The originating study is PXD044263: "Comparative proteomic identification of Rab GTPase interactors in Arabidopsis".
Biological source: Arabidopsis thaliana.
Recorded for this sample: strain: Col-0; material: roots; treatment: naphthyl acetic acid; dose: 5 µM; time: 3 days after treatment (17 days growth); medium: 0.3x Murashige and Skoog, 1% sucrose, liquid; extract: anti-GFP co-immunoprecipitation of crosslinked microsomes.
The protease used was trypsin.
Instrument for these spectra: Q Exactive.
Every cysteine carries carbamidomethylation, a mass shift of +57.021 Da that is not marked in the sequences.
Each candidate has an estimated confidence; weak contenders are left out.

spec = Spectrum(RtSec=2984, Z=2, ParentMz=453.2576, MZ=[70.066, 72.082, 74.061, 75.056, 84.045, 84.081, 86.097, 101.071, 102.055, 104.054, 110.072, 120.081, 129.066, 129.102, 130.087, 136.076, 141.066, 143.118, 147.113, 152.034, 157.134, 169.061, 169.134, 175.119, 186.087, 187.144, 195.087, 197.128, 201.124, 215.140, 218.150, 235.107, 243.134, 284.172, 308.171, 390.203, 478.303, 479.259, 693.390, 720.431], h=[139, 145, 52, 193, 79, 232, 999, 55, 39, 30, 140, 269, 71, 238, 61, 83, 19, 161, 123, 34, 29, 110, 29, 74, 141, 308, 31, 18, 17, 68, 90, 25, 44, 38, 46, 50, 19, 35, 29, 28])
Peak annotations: 147.113: y(1), 218.150: y(2), 478.303: y(4), 720.431: y(6), 186.087: b(2), 129.102: y(1)-H2O, 130.087: y(1)-NH3, 201.124: y(2)-NH3, 169.061: b(2)-NH3, 215.140: LE-CO internal, 243.134: LE internal, 390.203: LEF internal, 84.045: imm(E-H2O), 84.081: imm(K-NH3), 86.097: imm(L/I), 101.071: imm(Q), 102.055: imm(E), 120.081: imm(F)
Peptide call: GQLEFLAK
ID confidence: 98%
Modifications: none; Chemical formula: C42H68N10O12; Monoisotopic mass: 904.5018 Da; Precursor mass error: -1.3 ppm; Share of listed intensity explained: 61%; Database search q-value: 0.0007; Precursor neutral mass: 904.501 Da